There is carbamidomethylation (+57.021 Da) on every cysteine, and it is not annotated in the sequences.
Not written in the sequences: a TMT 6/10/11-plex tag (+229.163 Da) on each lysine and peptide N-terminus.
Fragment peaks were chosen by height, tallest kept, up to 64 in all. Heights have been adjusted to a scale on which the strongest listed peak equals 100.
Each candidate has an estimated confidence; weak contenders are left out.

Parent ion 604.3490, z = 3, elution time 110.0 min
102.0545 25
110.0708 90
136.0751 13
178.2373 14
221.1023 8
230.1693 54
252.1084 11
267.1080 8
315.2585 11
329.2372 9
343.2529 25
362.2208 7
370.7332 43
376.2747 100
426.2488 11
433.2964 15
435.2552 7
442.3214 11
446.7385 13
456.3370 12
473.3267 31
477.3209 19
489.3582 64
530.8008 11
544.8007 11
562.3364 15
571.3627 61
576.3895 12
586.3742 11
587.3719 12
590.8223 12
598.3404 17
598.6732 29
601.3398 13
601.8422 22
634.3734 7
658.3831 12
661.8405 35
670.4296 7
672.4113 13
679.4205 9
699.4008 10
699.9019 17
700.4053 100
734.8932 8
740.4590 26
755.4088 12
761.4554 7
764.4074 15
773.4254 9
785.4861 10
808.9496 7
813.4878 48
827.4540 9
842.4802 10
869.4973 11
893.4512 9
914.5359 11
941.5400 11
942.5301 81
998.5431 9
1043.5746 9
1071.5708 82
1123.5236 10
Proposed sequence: ILDEIEEHNIK
Probability correct: 0.99
Molecular formula: C75[13C]8H137N17[15N]2O25
Theoretical neutral mass: 1810.0242 Da
Error: +0.5 ppm
Bond coverage: 9 of 10
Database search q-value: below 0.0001
Protein: Septin (SEPTIN2, A0ABI7XG04)
Protein's organism: Felis catus
Neutral mass: 1810.025 Da
Marked peaks:
* 700.4053 = b4+
* 376.2747 = y1+
* 110.0708 = Imm-H
* 1071.5708 = b7+
* 942.5301 = b6+
* 489.3582 = y2+
* 571.3627 = b3+
* 230.1693 = whole tag
* 813.4878 = b5+
* 370.7332 = y4++
* 661.8405 = b9++
* 598.6732 = p-NH3+++
* 740.4590 = y4+
* 343.2529 = b1+
* 102.0545 = Imm-E
* 598.3404 = p-H2O+++
* 672.4113 = a4+
* 456.3370 = b2+
* 315.2585 = a1+
* 586.3742 = y3-NH3+
* 426.2488 = y5-H2O++
* 869.4973 = y5+
* 252.1084 = int. HN
* 914.5359 = a6+
* 998.5431 = y6+
* 1043.5746 = a7+
* 267.1080 = int. EH
* 734.8932 = y10++
* 435.2552 = y5++
* 362.2208 = y4-NH3++

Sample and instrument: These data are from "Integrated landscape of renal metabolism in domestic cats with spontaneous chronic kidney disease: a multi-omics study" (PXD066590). This one is from Felis catus. Sample conditions: material: kidney cortex. The proteins underwent trypsin digestion. The instrument was Orbitrap Fusion Lumos.